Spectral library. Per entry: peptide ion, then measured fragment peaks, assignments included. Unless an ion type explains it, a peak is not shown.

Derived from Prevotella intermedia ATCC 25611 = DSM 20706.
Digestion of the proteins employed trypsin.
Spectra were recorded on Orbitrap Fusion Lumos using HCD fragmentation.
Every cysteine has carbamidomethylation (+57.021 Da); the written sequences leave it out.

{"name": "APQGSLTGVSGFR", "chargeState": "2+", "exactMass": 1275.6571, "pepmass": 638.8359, "ms2": [[101.07, 168, "imm(Q)"], [141.10, 245, "a2"], [169.10, 177, "b2"], [175.12, 63, "y1"], [198.12, 48, "int. PQ-CO"], [226.12, 219, "int. PQ"], [279.15, 53, "b3-H2O"], [283.14, 86, "int. PQG"], [297.16, 58, "b3"], [354.18, 72, "b4"], [370.17, 42, "int. PQGS"], [379.21, 32, "y3"], [441.21, 38, "b5"], [466.24, 146, "y4"], [545.79, 167, "y11-H2O++"], [565.31, 46, "y5"], [594.31, 68, "y12-H2O++"], [594.81, 154, "y12-NH3++"], [603.32, 617, "y12++"], [622.33, 336, "y6"], [629.83, 53, "parent-H2O++"], [630.33, 54, "parent-H2O++ 13C"], [723.38, 466, "y7"], [836.46, 248, "y8"], [923.49, 225, "y9"], [962.50, 47, "y10-H2O"], [980.52, 999, "y10"], [1090.56, 47, "y11-H2O"], [1091.55, 148, "y11-NH3"], [1108.57, 488, "y11"]]}
Confidence in the match: near certain

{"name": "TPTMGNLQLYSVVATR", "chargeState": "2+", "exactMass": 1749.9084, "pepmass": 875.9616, "ms2": [[171.11, 282, "a2"], [175.12, 164, "y1"], [199.11, 293, "b2"], [276.17, 83, "y2"], [282.14, 184, "b3-H2O"], [300.15, 244, "b3"], [347.20, 221, "y3"], [387.17, 73, "int. PTMG"], [413.19, 96, "b4-H2O"], [431.19, 81, "b4"], [446.27, 216, "y4"], [488.22, 78, "b5"], [545.34, 100, "y5"], [584.25, 68, "b6-H2O"], [585.23, 101, "b6-NH3"], [602.26, 100, "b6"], [614.29, 81, "int. PTMGNL"], [632.37, 334, "y6"], [715.34, 118, "b7"], [795.43, 602, "y7"], [825.43, 119, "y15++"], [867.45, 97, "parent-NH3++"], [908.52, 692, "y8"], [1019.55, 129, "y9-NH3"], [1036.58, 977, "y9"], [1149.66, 518, "y10"], [1263.70, 311, "y11"], [1303.70, 106, "y12-NH3"], [1320.73, 999, "y12"], [1451.76, 418, "y13"], [1535.79, 67, "y14-NH3"], [1552.81, 434, "y14"]]}
Confidence in the match: near certain

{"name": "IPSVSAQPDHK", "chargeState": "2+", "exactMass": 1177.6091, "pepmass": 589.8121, "ms2": [[86.10, 143, "imm(L/I)"], [110.07, 74, "imm(H)"], [129.10, 129, "y1-H2O"], [147.11, 91, "y1"], [157.10, 92, "int. PS-CO"], [167.08, 69, "int. PS-H2O"], [183.15, 163, "a2"], [185.09, 222, "int. PS"], [211.14, 200, "b2"], [266.16, 75, "y2-H2O"], [280.17, 57, "b3-H2O"], [284.17, 307, "y2"], [298.18, 85, "b3"], [371.19, 56, "int. PSVS"], [478.24, 99, "y4-H2O"], [484.74, 59, "y9++"], [496.25, 431, "y4"], [524.26, 203, "y10-H2O++"], [533.27, 999, "y10++"], [570.29, 102, "int. PSVSAQ"], [580.80, 97, "parent-H2O++"], [607.28, 82, "y5-NH3"], [683.37, 74, "b7"], [695.35, 161, "y6"], [764.37, 99, "y7-H2O"], [782.38, 649, "y7"], [863.44, 54, "y8-H2O"], [881.45, 306, "y8"], [895.45, 74, "b9"], [950.47, 64, "y9-H2O"], [968.48, 611, "y9"], [1065.53, 229, "y10"]]}
Confidence in the match: near certain

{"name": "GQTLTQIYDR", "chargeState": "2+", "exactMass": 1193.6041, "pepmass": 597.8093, "ms2": [[158.09, 34, "a2"], [169.06, 233, "b2-NH3"], [175.12, 246, "y1"], [186.09, 443, "b2"], [187.14, 100, "int. TL-CO"], [215.14, 69, "int. TL"], [230.11, 56, "int. QT"], [269.12, 226, "b3-H2O"], [270.11, 94, "b3-NH3"], [287.14, 267, "b3"], [290.15, 56, "y2"], [343.20, 30, "int. QTL"], [382.21, 80, "b4-H2O"], [436.18, 34, "y3-NH3"], [453.21, 223, "y3"], [496.26, 131, "y8-H2O++"], [566.29, 306, "y4"], [676.34, 32, "y5-H2O"], [677.33, 58, "y5-NH3"], [694.35, 345, "y5"], [778.38, 31, "y6-NH3"], [795.40, 999, "y6"], [890.47, 34, "y7-H2O"], [908.48, 491, "y7"], [991.52, 63, "y8-H2O"], [1009.53, 720, "y8"]]}
Confidence in the match: near certain

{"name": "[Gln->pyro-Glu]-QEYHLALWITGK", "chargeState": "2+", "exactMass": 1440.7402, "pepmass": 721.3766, "ms2": [[110.07, 602, "imm(H)"], [129.10, 406, "y1-H2O"], [130.09, 247, "y1-NH3"], [136.08, 335, "imm(Y)"], [147.11, 343, "y1"], [159.09, 247, "imm(W)"], [186.12, 99, "y2-H2O"], [204.13, 715, "y2"], [251.15, 154, "int. HL"], [305.18, 999, "y3"], [371.21, 108, "int. ALW"], [418.27, 251, "y4"], [484.29, 128, "int. LALW"], [513.21, 604, "a4"], [519.81, 180, "y9++"], [520.31, 225, "y9++ 13C"], [541.20, 862, "b4"], [601.34, 102, "y10++"], [604.35, 221, "y5"], [626.29, 159, "a5"], [654.29, 490, "b5"], [717.43, 206, "y6"], [725.33, 809, "b6"], [788.47, 421, "y7"], [838.41, 837, "b7"], [901.55, 317, "y8"], [996.49, 107, "a8"], [997.50, 128, "a8 13C"], [1024.49, 329, "b8"], [1025.49, 360, "b8 13C"], [1137.58, 111, "b9"], [1138.57, 138, "b9 13C"]]}
Confidence in the match: near certain